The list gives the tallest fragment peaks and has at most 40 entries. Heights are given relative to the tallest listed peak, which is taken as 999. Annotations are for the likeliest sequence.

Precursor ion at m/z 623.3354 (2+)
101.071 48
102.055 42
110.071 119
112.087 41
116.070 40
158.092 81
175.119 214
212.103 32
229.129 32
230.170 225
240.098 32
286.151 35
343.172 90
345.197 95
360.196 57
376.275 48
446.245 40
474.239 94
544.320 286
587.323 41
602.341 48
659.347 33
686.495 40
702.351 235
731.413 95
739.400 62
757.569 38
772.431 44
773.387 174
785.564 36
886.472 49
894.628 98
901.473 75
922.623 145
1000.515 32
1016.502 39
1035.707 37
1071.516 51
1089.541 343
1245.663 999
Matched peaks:
175.12  y(1) +R
360.20  y(4) +GGA
544.32  y(6) +AI
659.35  y(7) +D
772.43  y(8) +I
901.47  y(9) +E
345.20  b(1) +(tmt)-D
474.24  b(2) +E
587.32  b(3) +I
702.35  b(4) +D
773.39  b(5) +A
886.47  b(6) +I
1000.52  b(8) +GG
158.09  y(1)-NH3
229.13  y(2)-NH3
286.15  y(3)-NH3
343.17  y(4)-NH3
446.25  a(2)
1245.66  parent
102.06  immonium E
112.09  immonium R-NH3
230.17  intact tag
Candidate: (tmt)-DEIDAIGGAR, probability 0.99
Modified residues: a TMT 6/10/11-plex tag on the N-terminus
Formula: C49[13C]4H89N14[15N]O19
Precursor mass error: -0.1 ppm
Cleavages seen: 8 of 9
From protein: 26S proteasome regulatory subunit 7 (PSMC2, P35998)
Termini: one end was not made by the enzyme
Residues the ladder does not order: none

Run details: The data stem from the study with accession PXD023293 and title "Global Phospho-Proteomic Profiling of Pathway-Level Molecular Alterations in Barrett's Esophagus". This one is from Homo sapiens. Sample details: material: esophageal biopsy; multiplexed: Barrett's esophagus, paired adjacent normal and non-Barrett's control biopsies. The protease used was trypsin. The instrument was Q Exactive HF-X. Fragment m/z values are singly charged equivalents where a charge could be assigned, and as recorded otherwise.